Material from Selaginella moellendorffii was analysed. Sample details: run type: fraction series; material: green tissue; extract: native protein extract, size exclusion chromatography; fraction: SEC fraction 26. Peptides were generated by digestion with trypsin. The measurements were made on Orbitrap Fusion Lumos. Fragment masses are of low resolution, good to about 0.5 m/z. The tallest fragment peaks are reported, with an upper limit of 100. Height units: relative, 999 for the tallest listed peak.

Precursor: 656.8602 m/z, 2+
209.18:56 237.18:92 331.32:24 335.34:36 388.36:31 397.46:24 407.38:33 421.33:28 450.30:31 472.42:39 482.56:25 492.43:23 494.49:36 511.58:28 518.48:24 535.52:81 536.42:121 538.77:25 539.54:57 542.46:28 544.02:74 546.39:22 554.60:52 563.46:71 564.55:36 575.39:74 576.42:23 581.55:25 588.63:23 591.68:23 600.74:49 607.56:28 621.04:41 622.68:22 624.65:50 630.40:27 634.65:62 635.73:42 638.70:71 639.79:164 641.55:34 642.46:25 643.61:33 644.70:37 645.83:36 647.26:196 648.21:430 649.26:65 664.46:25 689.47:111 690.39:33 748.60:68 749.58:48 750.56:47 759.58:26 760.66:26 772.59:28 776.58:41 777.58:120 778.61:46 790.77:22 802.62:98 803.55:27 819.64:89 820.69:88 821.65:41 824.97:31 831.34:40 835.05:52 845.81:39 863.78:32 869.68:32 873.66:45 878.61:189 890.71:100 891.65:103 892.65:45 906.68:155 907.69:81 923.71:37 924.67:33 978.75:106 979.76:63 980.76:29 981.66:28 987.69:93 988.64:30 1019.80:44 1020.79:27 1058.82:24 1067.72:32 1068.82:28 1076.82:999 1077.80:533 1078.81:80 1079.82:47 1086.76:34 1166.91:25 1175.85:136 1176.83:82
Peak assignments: {"y(3)": 335.34, "y(4)": 450.30, "y(5)": 563.46, "y(6)": 664.46, "y(7)": 777.58, "y(8)": 906.68, "y(9)": 1019.80, "y(10)": 1076.82, "y(11)": 1175.85, "b(2)": 237.18, "b(4)": 407.38, "b(5)": 536.42, "b(8)": 863.78, "b(9)": 978.75, "b(11)": 1166.91, "y(7)-H2O": 759.58, "y(10)-H2O": 1058.82, "b(5)-H2O": 518.48, "precursor-H2O(2+)": 648.21, "y(7) isotope": 778.61, "y(8) isotope": 907.69, "b(9) isotope": 979.76, "y(9) isotope": 1020.79, "y(10) isotope": 1077.80, "y(11) isotope": 1176.83}
Match: HVGIELTIDTSK
Chance of being right: 0.99
Not ruled out: none close
Elemental formula: C57H97N15O20 | Mass error: +1.8 ppm | Explained intensity: 47% | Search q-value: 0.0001 | Observed mass: 1311.706 Da | Order taken from the database: T10-S11